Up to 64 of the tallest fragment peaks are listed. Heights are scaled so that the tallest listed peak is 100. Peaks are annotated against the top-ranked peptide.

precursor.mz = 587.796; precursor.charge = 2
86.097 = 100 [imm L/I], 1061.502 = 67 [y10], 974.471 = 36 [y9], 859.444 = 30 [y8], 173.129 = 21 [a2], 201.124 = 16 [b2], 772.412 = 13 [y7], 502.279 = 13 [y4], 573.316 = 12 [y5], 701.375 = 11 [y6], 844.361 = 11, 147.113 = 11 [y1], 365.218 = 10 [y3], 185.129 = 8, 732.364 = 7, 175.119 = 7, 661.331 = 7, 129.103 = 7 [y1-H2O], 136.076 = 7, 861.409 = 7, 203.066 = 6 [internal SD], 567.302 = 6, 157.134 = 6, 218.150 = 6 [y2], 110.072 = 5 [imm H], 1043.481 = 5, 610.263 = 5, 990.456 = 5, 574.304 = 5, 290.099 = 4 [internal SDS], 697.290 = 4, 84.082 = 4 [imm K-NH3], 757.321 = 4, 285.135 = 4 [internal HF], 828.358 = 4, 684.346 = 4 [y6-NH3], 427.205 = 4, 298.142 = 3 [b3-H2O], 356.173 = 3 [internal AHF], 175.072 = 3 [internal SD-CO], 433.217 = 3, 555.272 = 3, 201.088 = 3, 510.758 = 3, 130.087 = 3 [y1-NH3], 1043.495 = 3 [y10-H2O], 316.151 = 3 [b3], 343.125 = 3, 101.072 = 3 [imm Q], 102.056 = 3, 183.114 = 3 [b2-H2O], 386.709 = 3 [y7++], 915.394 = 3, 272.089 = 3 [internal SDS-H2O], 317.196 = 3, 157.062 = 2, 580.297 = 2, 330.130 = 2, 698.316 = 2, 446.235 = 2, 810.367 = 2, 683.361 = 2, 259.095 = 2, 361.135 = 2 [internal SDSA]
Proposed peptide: ISDSAQAHFAK [confident]
Molecular formula: C51H79N15O17; Calculated mass: 1173.5778 Da; Matched intensity: 74%; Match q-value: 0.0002; Protein match: Fe/S biogenesis protein NfuA (nfuA, A0AB37VNR7); Position in protein: 4-14; Species: Enterobacter cloacae; Order taken from the database: none

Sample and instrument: Organism(s): Enterobacter cloacae. Recorded for this sample: strain: ATCC 23355; material: cell lysate; extract: streptavidin enrichment of click-labelled proteins. The peptides come from proteins digested with trypsin. Instrument = Q Exactive Plus. These are deconvoluted peaks, so an ion of higher charge, the precursor included, can appear at its 1+ m/z.